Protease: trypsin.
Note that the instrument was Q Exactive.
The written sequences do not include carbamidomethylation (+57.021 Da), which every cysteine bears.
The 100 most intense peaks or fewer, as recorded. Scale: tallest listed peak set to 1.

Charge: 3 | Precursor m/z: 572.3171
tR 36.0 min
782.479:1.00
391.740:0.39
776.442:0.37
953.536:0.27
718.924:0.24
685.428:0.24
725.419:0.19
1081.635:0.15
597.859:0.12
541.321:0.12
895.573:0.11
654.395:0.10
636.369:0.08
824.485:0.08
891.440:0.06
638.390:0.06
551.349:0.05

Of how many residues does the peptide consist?
It contains 14 residues.

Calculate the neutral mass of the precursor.
M = (m/z − 1.00728) × 3 = 1713.929 Da.

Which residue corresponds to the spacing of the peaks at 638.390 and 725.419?
Difference 87.029, in line with serine (S) (residue mass 87.032).

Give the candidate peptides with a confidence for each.
YDEIIKEVSSYLKK
How sure: firm, 99%
Could also be: none

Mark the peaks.
- 541.32: y9 2+
- 551.35: y4
- 597.86: y10 2+
- 638.39: y5
- 654.40: y11 2+
- 718.92: y12 2+
- 725.42: y6
- 776.44: y13 2+
- 824.49: y7
- 891.44: b7
- 953.54: y8
- 1081.64: y9

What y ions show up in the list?
y4, y5, y6, y7, y8, y9, y10, y11, y12 and y13.

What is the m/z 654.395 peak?
m/z 654.395 = y11 2+; the last 11 residues (IIKEVSSYLKK), charge 2+.